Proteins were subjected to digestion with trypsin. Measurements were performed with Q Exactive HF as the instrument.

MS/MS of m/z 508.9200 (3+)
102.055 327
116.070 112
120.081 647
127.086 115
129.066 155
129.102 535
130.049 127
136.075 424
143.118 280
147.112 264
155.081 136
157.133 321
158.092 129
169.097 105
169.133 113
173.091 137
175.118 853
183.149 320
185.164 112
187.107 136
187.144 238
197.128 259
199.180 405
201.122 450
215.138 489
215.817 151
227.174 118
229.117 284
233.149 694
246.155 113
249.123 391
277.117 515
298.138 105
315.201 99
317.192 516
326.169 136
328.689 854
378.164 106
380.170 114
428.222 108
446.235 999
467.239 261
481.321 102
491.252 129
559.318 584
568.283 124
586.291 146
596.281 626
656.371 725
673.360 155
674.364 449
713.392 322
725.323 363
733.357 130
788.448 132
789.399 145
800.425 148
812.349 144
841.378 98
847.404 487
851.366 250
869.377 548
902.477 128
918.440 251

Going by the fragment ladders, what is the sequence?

The neutral mass of the precursor (m/z 508.9200, 3+) is 1523.738 Da.

y-ion ladder, read starting at the C-terminus, from H2O plus a proton (19.018):
y1 175.118: +156.100 = R
y2 246.155: +71.037 = A
y3 317.192: +71.037 = A
y4 446.235: +129.043 = E
y5 559.318: +113.083 = L/I
y6 656.371: +97.053 = P
y7 713.392: +57.021 = G
y8 800.425: +87.033 = S
Difference between MH+ and the last y ion: 724.32 = unidentified residues

b-ion ladder, read starting at the N-terminus, from a single proton (1.007):
b 467.239: +466.232 = unidentified residues
b 596.281: +129.042 = E
b 725.323: +129.042 = E
b 812.349: +87.026 = S
b 869.377: +57.028 = G

That gives [gap 466.232]EESGPLEAAR; these steps do not settle the rest. Read L as L or I.

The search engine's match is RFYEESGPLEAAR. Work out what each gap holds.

RFY accounts for the 466.232 gap (calc. 466.233).
Calculated mass 1523.737 Da; observed 1523.738 Da.

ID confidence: 99%
Explained peaks: 446.235 y4, 328.689 y6^2, 175.118 y1, 656.371 y6, 120.081 immonium F, 596.281 b4, 559.318 y5, 869.377 b7, 317.192 y3, 136.075 immonium Y, 725.323 b5, 102.055 immonium E, 713.392 y7, 467.239 b3, 851.366 b7-18, 800.425 y8, 812.349 b6, 155.081 internal GP, 158.092 y1-17, 568.283 a4, 127.086 internal GP-28, 246.155 y2, 428.222 y4-18, 841.378 a7